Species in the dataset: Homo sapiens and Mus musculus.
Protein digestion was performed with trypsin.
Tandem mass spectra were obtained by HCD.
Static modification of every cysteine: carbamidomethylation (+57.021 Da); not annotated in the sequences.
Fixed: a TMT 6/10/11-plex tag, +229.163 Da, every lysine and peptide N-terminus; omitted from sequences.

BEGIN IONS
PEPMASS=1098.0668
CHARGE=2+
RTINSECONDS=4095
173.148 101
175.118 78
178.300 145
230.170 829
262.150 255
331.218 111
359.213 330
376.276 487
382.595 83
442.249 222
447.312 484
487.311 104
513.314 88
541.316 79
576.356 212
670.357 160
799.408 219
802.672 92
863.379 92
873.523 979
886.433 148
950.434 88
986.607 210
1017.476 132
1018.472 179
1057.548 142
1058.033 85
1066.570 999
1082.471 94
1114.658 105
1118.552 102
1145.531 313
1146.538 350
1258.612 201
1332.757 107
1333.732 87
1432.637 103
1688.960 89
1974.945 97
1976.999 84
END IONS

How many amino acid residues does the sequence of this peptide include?
Residue count: 15.

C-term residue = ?
Lysine [K].

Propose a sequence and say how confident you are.
EM[+15.9949]VEESMQLPSIEAK
Probability: 0.98
Runners-up: -

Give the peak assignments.
cleaved tag 230.170 | a1 331.218 | b1 359.213 | y1 376.276 | b2-CH4SO 442.249 | y2 447.312 | b3-CH4SO 541.316 | y3 576.356 | b4-CH4SO 670.357 | b5-CH4SO 799.408 | y6 873.523 | b6-CH4SO 886.433 | b6 950.434 | y7 986.607 | b7-CH4SO 1017.476 | y8 1114.658 | b8-CH4SO 1145.531 | b8-CH4SO+i 1146.538 | b9-CH4SO 1258.612

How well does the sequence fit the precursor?
We calculate m/z 1098.0706, so the error is -3.5 ppm.